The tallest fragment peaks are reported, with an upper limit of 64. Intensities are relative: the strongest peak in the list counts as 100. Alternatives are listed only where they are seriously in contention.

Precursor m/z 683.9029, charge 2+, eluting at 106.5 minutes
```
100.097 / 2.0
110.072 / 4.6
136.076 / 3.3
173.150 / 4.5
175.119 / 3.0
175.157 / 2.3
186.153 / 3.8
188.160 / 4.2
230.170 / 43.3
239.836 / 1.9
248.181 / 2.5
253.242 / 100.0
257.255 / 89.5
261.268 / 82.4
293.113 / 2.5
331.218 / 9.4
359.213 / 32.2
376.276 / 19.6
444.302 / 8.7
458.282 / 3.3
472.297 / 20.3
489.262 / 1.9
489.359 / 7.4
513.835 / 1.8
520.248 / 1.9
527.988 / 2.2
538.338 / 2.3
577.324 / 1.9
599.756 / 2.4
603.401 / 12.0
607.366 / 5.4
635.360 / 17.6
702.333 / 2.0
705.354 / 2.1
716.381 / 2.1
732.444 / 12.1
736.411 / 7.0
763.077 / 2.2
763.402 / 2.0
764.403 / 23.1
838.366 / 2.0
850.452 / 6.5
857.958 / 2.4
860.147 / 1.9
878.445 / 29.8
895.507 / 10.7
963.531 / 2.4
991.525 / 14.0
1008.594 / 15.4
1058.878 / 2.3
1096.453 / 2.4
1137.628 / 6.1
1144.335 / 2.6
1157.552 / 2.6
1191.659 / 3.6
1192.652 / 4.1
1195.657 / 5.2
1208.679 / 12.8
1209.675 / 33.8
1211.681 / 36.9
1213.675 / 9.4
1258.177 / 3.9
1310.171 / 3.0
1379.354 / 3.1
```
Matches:
- (tmt)-ELYENIK(tmt) - 95%
Modifications: a TMT 6/10/11-plex tag on the N-terminus and a TMT 6/10/11-plex tag on K7 | Chemical formula: C57[13C]8H105N11[15N]2O18 | Calculated mass: 1365.7910 Da | Precursor error: +0.2 ppm | Explained intensity: 39% | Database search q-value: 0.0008 | Measured neutral mass: 1365.791 Da | Order taken from the database: none
Assigned peaks:
- imm(Y), 136.076
- tag ion, 230.170
- a1, 331.218
- b1, 359.213
- y1, 376.276
- a2, 444.302
- b2, 472.297
- y2, 489.359
- y3, 603.401
- a3, 607.366
- b3, 635.360
- y4, 732.444
- a4, 736.411
- b4, 764.403
- a5, 850.452
- b5, 878.445
- y5, 895.507
- a6, 963.531
- b6, 991.525
- y6, 1008.594

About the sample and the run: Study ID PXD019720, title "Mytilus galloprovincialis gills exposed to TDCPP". Sample organism: Mytilus galloprovincialis. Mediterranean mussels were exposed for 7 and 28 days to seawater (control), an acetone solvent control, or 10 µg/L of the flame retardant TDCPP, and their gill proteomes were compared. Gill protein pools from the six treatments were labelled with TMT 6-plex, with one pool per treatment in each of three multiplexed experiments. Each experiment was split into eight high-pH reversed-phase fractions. The sample: run type: fraction series; material: gills; mixed conditions: control, solvent control (acetone) and TDCPP 10 µg/L at 7 and 28 days; extract: high pH reversed-phase peptide fraction; fraction: fraction 3. The digesting enzyme was trypsin. Mass spectrometer used: LTQ Orbitrap Elite.